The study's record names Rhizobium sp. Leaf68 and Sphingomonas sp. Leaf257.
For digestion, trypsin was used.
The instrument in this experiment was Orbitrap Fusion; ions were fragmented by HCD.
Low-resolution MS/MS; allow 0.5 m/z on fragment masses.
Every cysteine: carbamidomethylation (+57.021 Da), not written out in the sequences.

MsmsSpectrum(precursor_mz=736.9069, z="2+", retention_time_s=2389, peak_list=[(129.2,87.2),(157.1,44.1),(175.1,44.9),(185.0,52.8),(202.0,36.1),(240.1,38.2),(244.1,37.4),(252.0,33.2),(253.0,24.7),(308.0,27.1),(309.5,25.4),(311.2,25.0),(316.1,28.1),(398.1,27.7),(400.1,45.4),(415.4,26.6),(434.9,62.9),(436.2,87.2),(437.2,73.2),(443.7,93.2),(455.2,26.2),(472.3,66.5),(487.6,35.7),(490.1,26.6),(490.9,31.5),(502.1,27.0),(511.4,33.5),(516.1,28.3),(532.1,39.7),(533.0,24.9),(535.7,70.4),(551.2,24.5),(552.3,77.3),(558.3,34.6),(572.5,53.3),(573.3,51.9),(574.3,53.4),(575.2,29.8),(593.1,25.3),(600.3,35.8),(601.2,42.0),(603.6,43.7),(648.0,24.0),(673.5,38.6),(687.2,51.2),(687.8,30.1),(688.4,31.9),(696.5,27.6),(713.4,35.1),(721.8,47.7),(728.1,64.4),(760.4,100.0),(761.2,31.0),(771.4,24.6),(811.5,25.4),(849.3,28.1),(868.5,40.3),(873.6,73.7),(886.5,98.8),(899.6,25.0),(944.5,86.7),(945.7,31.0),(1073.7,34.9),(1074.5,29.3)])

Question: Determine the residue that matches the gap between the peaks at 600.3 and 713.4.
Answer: With a residue mass of 113.1, leucine or isoleucine (L/I) matches the gap of 113.1.

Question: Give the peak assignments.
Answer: 760.4 [y7] | 129.2 [a2] | 944.5 [y9] | 873.6 [y8] | 728.1 [precursor-H2O++] | 574.3 [y5] | 400.1 [b4] | 175.1 [y1] | 157.1 [b2] | 673.5 [y6] | 244.1 [a3] | 600.3 [b6] | 713.4 [b7] | 1073.7 [y10] | 761.2 [y7 iso1] | 945.7 [y9 iso1] | 1074.5 [y10 iso1] | 398.1 [y3-H2O]

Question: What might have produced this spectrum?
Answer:
#1 VGDKEALSVGTQIR (prob. 99%)

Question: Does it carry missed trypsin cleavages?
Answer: 1 altogether: after K4.

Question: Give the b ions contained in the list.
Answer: b2, b4, b6 and b7.

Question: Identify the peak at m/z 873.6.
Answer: m/z 873.6 is due to y8, that is, the last 8 residues (LSVGTQIR), charge 1+.